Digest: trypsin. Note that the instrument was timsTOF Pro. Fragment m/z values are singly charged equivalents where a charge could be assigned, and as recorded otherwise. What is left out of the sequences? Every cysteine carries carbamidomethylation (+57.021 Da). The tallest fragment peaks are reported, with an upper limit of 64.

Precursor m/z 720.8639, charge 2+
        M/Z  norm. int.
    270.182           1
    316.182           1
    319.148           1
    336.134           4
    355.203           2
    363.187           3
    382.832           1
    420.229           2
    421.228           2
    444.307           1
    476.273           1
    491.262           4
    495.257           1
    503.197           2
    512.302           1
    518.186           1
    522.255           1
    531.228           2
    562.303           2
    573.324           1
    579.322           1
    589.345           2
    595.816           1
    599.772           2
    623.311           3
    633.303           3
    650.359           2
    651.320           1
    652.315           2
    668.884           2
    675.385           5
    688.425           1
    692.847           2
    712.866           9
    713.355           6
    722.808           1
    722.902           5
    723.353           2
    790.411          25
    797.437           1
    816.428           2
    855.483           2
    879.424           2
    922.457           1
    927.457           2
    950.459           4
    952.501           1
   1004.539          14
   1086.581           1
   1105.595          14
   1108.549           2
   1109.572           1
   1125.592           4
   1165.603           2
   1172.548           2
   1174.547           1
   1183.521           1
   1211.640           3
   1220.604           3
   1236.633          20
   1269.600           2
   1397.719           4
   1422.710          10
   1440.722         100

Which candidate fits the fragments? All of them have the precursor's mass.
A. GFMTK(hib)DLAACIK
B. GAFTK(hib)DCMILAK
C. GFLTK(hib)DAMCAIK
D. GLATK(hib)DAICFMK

Choose A, GFMTK(hib)DLAACIK. The matched b and y ions number 12 for A, 1 for B, 3 for C and 0 for D.

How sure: 90%
Explained peaks: 420.229: y3, 491.262: y4, 562.303: y5, 675.385: y6, 790.411: y7, 1004.539: y8, 1105.595: y9, 1236.633: y10, 336.134: b3, 651.320: b5, 879.424: b7, 950.459: b8, 633.303: b5-H2O, 1440.722: precursor